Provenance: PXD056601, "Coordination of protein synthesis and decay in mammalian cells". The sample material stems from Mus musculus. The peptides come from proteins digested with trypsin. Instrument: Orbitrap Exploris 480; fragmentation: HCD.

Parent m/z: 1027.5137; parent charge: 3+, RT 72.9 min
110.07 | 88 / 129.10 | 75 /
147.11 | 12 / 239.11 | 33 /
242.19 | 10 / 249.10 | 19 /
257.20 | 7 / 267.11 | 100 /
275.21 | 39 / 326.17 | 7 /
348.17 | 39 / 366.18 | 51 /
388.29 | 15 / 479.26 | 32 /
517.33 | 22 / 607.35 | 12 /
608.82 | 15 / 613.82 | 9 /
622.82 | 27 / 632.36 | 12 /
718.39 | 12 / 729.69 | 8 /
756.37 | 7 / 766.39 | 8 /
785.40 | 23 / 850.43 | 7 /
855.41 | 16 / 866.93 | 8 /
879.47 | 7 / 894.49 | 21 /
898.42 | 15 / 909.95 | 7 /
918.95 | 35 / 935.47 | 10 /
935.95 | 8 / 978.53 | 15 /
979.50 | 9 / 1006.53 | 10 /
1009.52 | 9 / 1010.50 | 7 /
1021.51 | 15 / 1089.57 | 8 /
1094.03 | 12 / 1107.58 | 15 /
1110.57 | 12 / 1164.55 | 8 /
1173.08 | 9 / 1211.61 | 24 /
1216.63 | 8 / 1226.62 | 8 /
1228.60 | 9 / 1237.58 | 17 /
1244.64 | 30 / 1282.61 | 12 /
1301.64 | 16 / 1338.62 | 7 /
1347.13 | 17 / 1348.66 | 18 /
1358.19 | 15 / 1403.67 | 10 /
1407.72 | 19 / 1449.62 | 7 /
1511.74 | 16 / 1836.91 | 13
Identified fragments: b2 = 267.11, Imm-H = 110.07, y1-H2O = 129.10, b3 = 366.18, b3-H2O = 348.17, y2 = 275.21, y15++ = 918.95, a2 = 239.11, b4 = 479.26, b11 = 1244.64, b11++ = 622.82, y10 = 1211.61, b14++ = 785.40, y4 = 517.33, y7 = 894.49, b2-H2O = 249.10, y24++ = 1407.72, y11 = 1348.66, b23++ = 1347.13, y21++ = 1237.58, y12 = 1511.74, y22++ = 1301.64, b10 = 1107.58, y3 = 388.29, precursor-H2O+++ = 1021.51, y23++ = 1358.19, y15 = 1836.91, b22++ = 1282.61, y9 = 1110.57, y5 = 632.36, b19++ = 1094.03, b5 = 607.35, b6-H2O = 718.39, y1 = 147.11, b16++ = 935.47, internal LK = 242.19, b9 = 1006.53, b24++ = 1403.67, y8 = 1009.52, y21-H2O++ = 1228.60, y20++ = 1173.08, b11-H2O++ = 613.82, b15++ = 866.93, b10-H2O = 1089.57, b11-H2O = 1226.62, y20-NH3++ = 1164.55, internal PID = 326.17, y2-H2O = 257.20, b23-NH3++ = 1338.62, y12++ = 756.37, b7 = 850.43, y15-H2O++ = 909.95
Possible peptides:
* HEVLKENGVTHPIDYHTTDYVDEIKK, confident, 99%
PTMs: none
Calculated mass: 3079.5251 Da
Precursor error: -1.9 ppm
Matched intensity: 90%
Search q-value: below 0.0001
Organism: Mus musculus
Precursor neutral mass: 3079.519 Da